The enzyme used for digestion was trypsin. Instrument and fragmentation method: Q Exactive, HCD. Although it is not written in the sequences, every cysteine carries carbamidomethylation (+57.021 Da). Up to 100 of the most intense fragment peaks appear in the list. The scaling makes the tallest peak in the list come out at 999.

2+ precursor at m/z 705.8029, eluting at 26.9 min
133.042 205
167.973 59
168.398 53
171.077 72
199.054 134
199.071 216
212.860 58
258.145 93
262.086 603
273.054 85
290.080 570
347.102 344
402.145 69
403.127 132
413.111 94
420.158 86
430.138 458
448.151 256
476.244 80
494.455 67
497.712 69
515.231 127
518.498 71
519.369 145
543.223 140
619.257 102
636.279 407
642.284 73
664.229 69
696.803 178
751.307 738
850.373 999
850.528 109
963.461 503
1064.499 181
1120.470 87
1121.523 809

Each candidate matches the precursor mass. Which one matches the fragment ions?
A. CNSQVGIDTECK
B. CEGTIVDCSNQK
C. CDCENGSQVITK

Answer: B
Matched b and y ion counts: 0 for A, 10 for B and 0 for C.

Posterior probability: 0.99
Assigned peaks:
476.244  y4
636.279  y5
751.307  y6
850.373  y7
963.461  y8
1064.499  y9
1121.523  y10
290.080  b2
347.102  b3
448.151  b4
258.145  y2-17
619.257  y5-17
430.138  b4-18
543.223  b5-18
642.284  b6-18
133.042  a1
262.086  a2
420.158  a4
696.803  prec-18^2